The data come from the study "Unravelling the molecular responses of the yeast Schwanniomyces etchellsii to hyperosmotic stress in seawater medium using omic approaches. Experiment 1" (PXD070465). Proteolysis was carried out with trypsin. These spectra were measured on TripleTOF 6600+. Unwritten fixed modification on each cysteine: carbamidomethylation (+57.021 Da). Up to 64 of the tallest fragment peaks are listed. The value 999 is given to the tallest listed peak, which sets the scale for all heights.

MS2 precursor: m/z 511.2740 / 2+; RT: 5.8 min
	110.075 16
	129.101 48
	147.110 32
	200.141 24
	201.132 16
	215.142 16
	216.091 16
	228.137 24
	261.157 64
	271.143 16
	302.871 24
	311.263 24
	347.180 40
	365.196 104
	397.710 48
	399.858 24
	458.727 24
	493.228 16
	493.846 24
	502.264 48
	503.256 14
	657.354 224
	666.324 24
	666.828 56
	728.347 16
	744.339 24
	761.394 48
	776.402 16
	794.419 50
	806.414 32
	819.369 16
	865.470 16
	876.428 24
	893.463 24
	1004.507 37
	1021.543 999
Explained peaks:
147.110 → y1 +K
261.157 → y2 +N
657.354 → y6
794.419 → y7 +H
397.710 → y7++
228.137 → b2 +NL
365.196 → b3 +H
761.394 → b7
776.402 → y7-H2O
347.180 → b3-H2O
200.141 → a2
502.264 → parent-H2O++
1021.543 → parent
Likeliest peptide: NLHPAIDNK, highly likely
Modified residues: none
Calculated mass: 1020.5352 Da
Precursor error: -1.8 ppm
Cleavages seen: 4 of 8
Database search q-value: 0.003
Measured neutral mass: 1020.533 Da
Order not shown by the fragments: N1-L2, P4-D7